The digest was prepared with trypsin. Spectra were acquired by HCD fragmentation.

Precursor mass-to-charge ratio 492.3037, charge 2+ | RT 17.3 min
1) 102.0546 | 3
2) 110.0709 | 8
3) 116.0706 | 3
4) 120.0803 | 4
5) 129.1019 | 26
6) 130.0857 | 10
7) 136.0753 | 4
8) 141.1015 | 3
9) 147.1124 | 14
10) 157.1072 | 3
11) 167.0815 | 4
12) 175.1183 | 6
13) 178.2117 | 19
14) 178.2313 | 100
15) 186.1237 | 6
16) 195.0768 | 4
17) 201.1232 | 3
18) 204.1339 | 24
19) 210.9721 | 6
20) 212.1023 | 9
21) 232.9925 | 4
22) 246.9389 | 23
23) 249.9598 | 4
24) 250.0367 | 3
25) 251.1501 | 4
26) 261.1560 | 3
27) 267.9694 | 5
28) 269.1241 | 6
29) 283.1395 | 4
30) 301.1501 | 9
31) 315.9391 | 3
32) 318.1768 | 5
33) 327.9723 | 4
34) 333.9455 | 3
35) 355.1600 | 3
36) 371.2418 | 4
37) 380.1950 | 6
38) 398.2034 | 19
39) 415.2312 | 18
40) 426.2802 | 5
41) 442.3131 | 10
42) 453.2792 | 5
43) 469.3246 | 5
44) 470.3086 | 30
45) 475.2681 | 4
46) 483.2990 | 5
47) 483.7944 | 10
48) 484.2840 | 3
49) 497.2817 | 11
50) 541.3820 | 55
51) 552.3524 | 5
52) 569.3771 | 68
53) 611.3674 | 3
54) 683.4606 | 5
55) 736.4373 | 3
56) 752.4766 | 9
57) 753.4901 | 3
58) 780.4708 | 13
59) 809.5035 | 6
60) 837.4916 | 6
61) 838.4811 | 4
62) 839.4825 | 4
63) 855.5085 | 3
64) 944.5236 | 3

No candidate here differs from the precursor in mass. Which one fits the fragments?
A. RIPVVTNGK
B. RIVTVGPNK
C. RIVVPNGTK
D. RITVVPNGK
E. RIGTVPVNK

RITVVPNGK, listed as D. Compare the matched b and y ions: 5 for A, 6 for B, 3 for C, 9 for D and 3 for E.

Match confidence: 99%
Fragment assignments: 569.3771 = b5; 541.3820 = a5; 470.3086 = b4; 129.1019 = y1-H2O; 204.1339 = y2; 398.2034 = y4-NH3; 415.2312 = y4; 147.1124 = y1; 780.4708 = b7; 442.3131 = a4; 483.7944 = p-NH3^2+; 130.0857 = y1-NH3; 301.1501 = y3-NH3; 752.4766 = a7; 837.4916 = b8; 269.1241 = internal PNG; 809.5035 = a8; 186.1237 = y2-H2O; 318.1768 = y3; 453.2792 = b4-NH3; 483.2990 = p-H2O^2+; 552.3524 = b5-NH3; 371.2418 = b3